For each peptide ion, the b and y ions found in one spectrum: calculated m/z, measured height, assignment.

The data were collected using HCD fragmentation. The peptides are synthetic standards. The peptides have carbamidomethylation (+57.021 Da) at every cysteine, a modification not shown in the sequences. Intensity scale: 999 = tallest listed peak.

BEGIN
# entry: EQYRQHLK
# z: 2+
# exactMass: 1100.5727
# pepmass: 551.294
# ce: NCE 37
m/z|Intensity|Annotation
147.1128|595|y1
258.1085|72|b2
260.1969|280|y2
421.6988|525|b6++
478.2408|171|b7++
577.2729|229|b4
705.3315|416|b5
842.3904|999|b6
844.4788|217|y6
955.4744|178|b7
END

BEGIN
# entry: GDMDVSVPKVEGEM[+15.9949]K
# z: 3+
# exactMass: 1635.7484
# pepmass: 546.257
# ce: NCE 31
m/z|Intensity|Annotation
147.1128|69|y1
173.0557|166|b2
294.1482|103|y2
304.0962|51|b3
418.7128|49|y7++
419.1231|119|b4
467.2391|999|y8++
480.2122|87|y4
516.7733|139|y9++
518.1915|35|b5
560.2894|333|y10++
609.2549|90|y5
609.8235|318|y11++
667.3370|624|y12++
708.3232|156|y6
732.8573|218|y13++
836.4182|47|y7
933.4710|574|y8
1032.5394|27|y9
1119.5714|59|y10
END

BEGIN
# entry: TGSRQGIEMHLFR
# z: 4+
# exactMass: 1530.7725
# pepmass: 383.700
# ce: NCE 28
m/z|Intensity|Annotation
159.0764|39|b2
175.1190|51|y1
286.6688|250|y4++
322.1874|136|y2
350.6905|19|b7++
352.1891|147|y5++
416.7104|47|y6++
429.5644|15|y10+++
435.2714|305|y3
458.5751|260|y11+++
473.2524|13|y7++
477.5822|999|y12+++
501.7631|27|y8++
572.3303|236|y4
587.2896|13|b6
700.3737|25|b7
703.3708|86|y5
829.4163|16|b8
832.4134|73|y6
END

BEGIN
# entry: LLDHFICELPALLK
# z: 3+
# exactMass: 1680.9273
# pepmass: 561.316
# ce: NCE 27
m/z|Intensity|Annotation
147.1128|42|y1
187.1441|4|y3++
227.1754|57|b2
240.1343|3|b4++
260.1969|61|y2
271.1891|231|y5++
313.6685|11|b5++
327.7311|29|y6++
370.2105|15|b6++
373.2809|47|y3
444.3181|44|y4
450.2258|58|b7++
472.2677|74|y8++
479.2613|27|b4
514.7471|125|b8++
528.8098|5|y9++
541.3708|999|y5
571.2892|16|b9++
626.3297|156|b5
654.4549|167|y6
655.3341|10|b11++
670.8734|38|y11++
728.3868|164|y12++
739.4138|193|b6
783.4974|172|y7
784.9289|146|y13++
899.4444|63|b7
943.5281|115|y8
1028.4869|348|b8
1056.6122|29|y9
1141.5710|46|b9
1203.6805|20|y10
1309.6609|9|b11
END

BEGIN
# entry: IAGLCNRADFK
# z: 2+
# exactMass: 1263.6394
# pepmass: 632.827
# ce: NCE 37
m/z|Intensity|Annotation
147.1128|508|y1
185.1284|401|b2
242.1499|482|b3
294.1812|873|y2
355.2340|23|b4
409.2082|58|y3
455.7136|19|y7++
480.2453|30|y4
512.2557|68|y8++
540.7664|202|y9++
576.2849|368|y10++
636.3464|30|y5
750.3893|174|y6
785.4087|27|b7
910.4200|597|y7
971.4727|999|b9
1023.5040|203|y8
1080.5255|833|y9
1118.5411|29|b10
1151.5626|500|y10
END

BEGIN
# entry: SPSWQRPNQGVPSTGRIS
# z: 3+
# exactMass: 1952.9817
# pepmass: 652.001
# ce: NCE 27
m/z|Intensity|Annotation
106.0499|9|y1
185.0921|121|b2
272.1241|42|b3
359.1981|470|y7++
371.6852|9|b6++
408.7323|7|y8++
432.2565|9|y4
458.2034|18|b4
477.2330|9|b8++
501.2724|4|y10++
533.3042|37|y5
541.2623|42|b9++
558.2938|8|y11++
569.7731|281|b10++
586.2620|12|b5
606.8202|22|y12++
619.3073|282|b11++
620.3362|122|y6
684.8707|70|y13++
717.3890|999|y7
742.3631|32|b6
748.9000|122|y14++
816.4574|11|y8
841.9397|93|y15++
868.4348|6|b16++
873.4789|38|y9
885.4557|206|y16++
933.9821|15|y17++
953.4588|12|b8
1081.5173|5|b9
1138.5388|36|b10
1237.6073|92|b11
END

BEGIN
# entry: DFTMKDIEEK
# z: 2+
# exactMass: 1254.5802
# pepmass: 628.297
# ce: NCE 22
m/z|Intensity|Annotation
147.1128|474|y1
263.1026|224|b2
276.1554|651|y2
364.1503|330|b3
405.1980|99|y3
497.2497|911|y8++
518.2820|325|y4
570.7839|999|y9++
623.2858|158|b5
633.3090|277|y5
738.3127|326|b6
761.4039|236|y6
892.4445|378|y7
980.4393|594|b8
993.4921|359|y8
1109.4819|278|b9
END

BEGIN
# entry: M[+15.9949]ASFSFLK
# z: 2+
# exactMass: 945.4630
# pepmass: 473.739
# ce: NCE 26
m/z|Intensity|Annotation
147.1128|336|y1
219.0798|690|b2
260.1969|260|y2
306.1118|104|b3
321.1865|5|y5++
364.7025|21|y6++
407.2653|145|y3
453.1802|28|b4
494.2973|418|y4
540.2123|14|b5
641.3657|424|y5
687.2807|23|b6
728.3978|999|y6
799.4349|333|y7
END

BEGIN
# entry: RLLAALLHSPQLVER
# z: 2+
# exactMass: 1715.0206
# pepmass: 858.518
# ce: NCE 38
m/z|Intensity|Annotation
175.1190|999|y1
304.1616|111|y2
403.2299|68|y3
444.7925|156|b8++
454.3136|74|b4
488.3085|214|b9++
516.3140|67|y4
525.3508|64|b5
536.8349|130|b10++
600.8642|442|b11++
638.4348|162|b6
657.4062|142|b12++
741.4254|233|y6
751.5189|350|b7
828.4574|380|y7
888.5778|288|b8
965.5163|369|y8
975.6098|269|b9
1078.6003|206|y9
1191.6844|99|y10
1262.7216|117|y11
1333.7587|123|y12
1446.8428|165|y13
1541.9163|75|b14
1559.9268|171|y14
END

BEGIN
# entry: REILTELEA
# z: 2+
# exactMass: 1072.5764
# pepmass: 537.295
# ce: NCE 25
m/z|Intensity|Annotation
219.0975|137|y2
307.1870|13|b5++
332.1816|51|y3
371.7083|64|b6++
399.2350|29|b3
428.2504|139|b7++
492.7717|62|b8++
512.3191|106|b4
613.3668|120|b5
742.4094|999|b6
855.4935|883|b7
984.5360|94|b8
END

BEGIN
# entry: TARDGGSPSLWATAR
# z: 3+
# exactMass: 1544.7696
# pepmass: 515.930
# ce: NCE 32
m/z|Intensity|Annotation
173.0921|92|b2
175.1190|258|y1
246.1561|107|y2
302.6637|97|y5++
347.2037|170|y3
371.6776|74|b8++
418.2408|910|y4
451.2481|60|y8++
564.7753|84|b11++
604.3202|999|y5
645.2951|471|b7
686.3362|129|b14++
717.4042|275|y6
804.4363|244|y7
829.3799|366|b9
942.4639|250|b10
END

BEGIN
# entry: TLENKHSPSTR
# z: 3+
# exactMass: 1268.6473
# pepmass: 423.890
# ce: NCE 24
m/z|Intensity|Annotation
215.1390|304|b2
230.6293|73|y4++
405.7089|246|b7++
460.2514|380|y4
463.7438|166|y8++
528.2651|999|y9++
547.2834|182|y5
584.8071|308|y10++
684.3423|90|y6
END

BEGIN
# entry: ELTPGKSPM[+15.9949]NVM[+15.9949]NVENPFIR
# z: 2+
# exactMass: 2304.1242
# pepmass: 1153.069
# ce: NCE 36
m/z|Intensity|Annotation
175.1190|431|y1
243.1339|487|b2
288.2030|124|y2
344.1816|191|b3
532.3242|999|y4
646.3671|895|y5
713.3828|402|b7
775.4097|540|y6
874.4781|283|y7
981.4822|191|y17++
988.5211|356|y8
1135.5564|281|y9
1234.6249|104|y10
1348.6678|107|y11
END

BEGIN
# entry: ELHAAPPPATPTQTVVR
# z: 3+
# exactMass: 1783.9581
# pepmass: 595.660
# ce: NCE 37
m/z|Intensity|Annotation
175.1190|133|y1
261.6372|18|b5++
274.1874|44|y2
310.1635|611|b6++
358.6899|470|b7++
373.2558|55|y3
380.1928|177|b3
400.7349|181|y7++
407.2163|56|b8++
451.2299|164|b4
474.3035|144|y4
522.2671|512|b5
602.3621|312|y5
619.3198|438|b6
703.4097|408|y6
716.3726|26|b7
800.4625|999|y7
884.4625|58|b9
901.5101|151|y8
972.5472|136|y9
1069.6000|153|y10
END